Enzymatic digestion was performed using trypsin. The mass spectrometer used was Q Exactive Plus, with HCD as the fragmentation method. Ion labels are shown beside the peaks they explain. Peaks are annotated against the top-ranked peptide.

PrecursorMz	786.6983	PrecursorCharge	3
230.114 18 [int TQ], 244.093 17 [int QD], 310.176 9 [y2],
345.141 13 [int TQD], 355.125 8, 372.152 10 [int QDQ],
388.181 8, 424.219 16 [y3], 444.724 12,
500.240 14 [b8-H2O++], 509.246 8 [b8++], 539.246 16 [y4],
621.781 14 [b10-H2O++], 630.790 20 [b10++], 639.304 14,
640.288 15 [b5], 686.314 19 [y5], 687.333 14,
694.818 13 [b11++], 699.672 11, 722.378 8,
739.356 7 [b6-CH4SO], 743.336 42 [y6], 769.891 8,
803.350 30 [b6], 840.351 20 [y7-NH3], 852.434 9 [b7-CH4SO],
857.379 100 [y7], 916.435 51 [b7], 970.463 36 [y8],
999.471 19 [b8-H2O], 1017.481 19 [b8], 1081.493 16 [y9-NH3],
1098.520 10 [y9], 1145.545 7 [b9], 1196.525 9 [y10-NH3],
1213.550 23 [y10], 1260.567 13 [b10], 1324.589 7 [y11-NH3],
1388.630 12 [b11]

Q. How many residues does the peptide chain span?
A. A total of 19 residues.

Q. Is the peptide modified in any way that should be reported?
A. Yes. The peptide carries the following: oxidation on M2.

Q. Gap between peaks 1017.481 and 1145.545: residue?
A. The step is 128.064; glutamine (Q) has residue mass 128.059 and matches it.

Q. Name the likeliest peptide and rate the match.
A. LM(ox)NHQYLTQDQINGFDNYK
Match probability: 0.99

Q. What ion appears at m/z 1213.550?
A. That's y10 at m/z 1213.550, in other words the last 10 residues (DQINGFDNYK), charge 1+.

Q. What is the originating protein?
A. SD02518p (CG10355, Q8T9G2), residues 8 to 26; the same sequence is also encoded elsewhere (other genes: 1).

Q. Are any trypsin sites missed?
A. No missed sites.